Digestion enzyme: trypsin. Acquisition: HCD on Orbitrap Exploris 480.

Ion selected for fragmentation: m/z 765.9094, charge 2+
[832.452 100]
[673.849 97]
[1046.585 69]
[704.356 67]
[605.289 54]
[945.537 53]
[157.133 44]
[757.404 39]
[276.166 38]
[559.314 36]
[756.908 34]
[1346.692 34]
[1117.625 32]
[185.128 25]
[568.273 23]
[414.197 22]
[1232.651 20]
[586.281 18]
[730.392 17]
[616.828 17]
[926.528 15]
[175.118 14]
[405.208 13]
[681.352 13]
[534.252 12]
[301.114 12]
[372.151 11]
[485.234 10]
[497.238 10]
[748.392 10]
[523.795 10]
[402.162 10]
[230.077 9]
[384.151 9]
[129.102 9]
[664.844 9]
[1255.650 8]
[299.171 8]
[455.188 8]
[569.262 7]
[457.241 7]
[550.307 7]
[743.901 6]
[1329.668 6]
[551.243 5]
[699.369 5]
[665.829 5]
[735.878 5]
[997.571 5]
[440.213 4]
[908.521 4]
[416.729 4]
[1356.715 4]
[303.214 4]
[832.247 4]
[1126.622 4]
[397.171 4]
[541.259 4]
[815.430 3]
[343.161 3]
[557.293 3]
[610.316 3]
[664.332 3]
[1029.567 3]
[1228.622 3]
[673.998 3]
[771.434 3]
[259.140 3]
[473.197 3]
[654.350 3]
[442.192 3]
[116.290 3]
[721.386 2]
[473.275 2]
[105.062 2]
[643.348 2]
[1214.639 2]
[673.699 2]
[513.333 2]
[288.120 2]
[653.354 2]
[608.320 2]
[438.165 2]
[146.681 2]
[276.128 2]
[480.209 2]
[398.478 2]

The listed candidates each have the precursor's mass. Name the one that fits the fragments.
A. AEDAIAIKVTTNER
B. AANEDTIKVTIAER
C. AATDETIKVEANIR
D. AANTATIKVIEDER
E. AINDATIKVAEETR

Selected: E, AINDATIKVAEETR. Match counts for b and y ions: 3 for A, 3 for B, 4 for C, 5 for D and 30 for E.

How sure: 99%
Assignments:
mz,ion
157.133,a2
175.118,y1
185.128,b2
230.077,internal-ND
259.140,y2-NH3
276.166,y2
288.120,internal-DAT
299.171,b3
301.114,internal-NDA
343.161,internal-IND
397.171,b4-NH3
402.162,internal-NDAT
405.208,y3
414.197,b4
416.729,y7²⁺
457.241,a5
473.275,y8²⁺
485.234,b5
523.795,y9²⁺
534.252,y4
550.307,y10-H2O²⁺
559.314,y10²⁺
568.273,b6-H2O
569.262,b6-NH3
586.281,b6
605.289,y5
608.320,y11-NH3²⁺
616.828,y11²⁺
664.844,y12-H2O²⁺
673.849,y12²⁺
681.352,b7-H2O
699.369,b7
704.356,y6
721.386,y13-H2O²⁺
730.392,y13²⁺
756.908,precursor-H2O²⁺
757.404,precursor-NH3²⁺
815.430,y7-NH3
832.452,y7
908.521,b9-H2O
926.528,b9
945.537,y8
997.571,b10
1029.567,y9-NH3
1046.585,y9
1117.625,y10
1126.622,b11
1214.639,y11-H2O
1232.651,y11
1255.650,b12
1329.668,y12-NH3
1346.692,y12
1356.715,b13